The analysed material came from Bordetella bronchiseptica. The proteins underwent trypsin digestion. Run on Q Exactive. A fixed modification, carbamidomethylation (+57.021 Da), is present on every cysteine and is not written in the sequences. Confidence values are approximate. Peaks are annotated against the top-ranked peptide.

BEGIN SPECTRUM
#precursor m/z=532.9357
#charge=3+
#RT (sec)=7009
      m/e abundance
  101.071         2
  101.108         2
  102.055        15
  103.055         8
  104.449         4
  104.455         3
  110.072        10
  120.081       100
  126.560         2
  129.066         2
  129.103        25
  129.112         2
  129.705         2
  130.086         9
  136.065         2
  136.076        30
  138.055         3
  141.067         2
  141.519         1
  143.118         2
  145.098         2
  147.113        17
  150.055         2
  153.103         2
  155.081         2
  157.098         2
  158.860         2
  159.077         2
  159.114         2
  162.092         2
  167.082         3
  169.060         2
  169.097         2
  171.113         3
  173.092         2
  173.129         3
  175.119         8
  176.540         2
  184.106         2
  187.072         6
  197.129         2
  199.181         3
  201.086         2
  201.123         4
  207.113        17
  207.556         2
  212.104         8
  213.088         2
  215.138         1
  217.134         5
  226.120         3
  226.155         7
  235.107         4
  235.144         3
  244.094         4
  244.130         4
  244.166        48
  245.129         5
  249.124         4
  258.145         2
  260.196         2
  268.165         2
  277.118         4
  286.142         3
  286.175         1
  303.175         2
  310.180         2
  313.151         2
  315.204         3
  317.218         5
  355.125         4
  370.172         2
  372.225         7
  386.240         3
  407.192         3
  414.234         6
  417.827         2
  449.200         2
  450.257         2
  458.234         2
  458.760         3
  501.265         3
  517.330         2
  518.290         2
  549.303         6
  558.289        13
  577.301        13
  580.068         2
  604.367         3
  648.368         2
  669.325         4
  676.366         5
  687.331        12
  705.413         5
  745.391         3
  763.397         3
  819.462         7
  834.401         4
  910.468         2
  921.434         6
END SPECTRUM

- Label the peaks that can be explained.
  - 147.113: y1 +K
- 244.166: y2 +P
- 315.204: y3 +A
- 372.225: y4 +G
- 501.265: y5 +E
- 558.289: y6 +G
- 687.331: y7 +E
- 834.401: y8 +F
- 921.434: y9 +S
- 244.130: b2 +KD
- 414.234: b4 +GI
- 577.301: b5 +Y
- 676.366: b6 +V
- 763.397: b7 +S
- 910.468: b8 +F
- 129.103: y1-H2O
- 130.086: y1-NH3
- 226.155: y2-H2O
- 669.325: y7-H2O
- 226.120: b2-H2O
- 745.391: b7-H2O
- 101.108: a1
- 386.240: a4
- 549.303: a5
- 648.368: a6
- 101.071: internal-GA-CO
- 129.066: internal-GA
- 143.118: internal-GI-CO
- 159.077: internal-EG-CO
- 169.060: internal-EG-H2O
- 169.097: internal-AP
- 171.113: internal-GI
- 187.072: internal-EG
- 207.113: internal-SF-CO
- 235.107: internal-SF
- 244.094: internal-GEG
- 249.124: internal-FE-CO
- 277.118: internal-FE
- 286.142: internal-DGI
- 102.055: immonium E
- 120.081: immonium F
- 136.076: immonium Y

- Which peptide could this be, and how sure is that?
  KDGIYVSFEGEGAPK
Assignment confidence: very strong, 99%
Next best: none close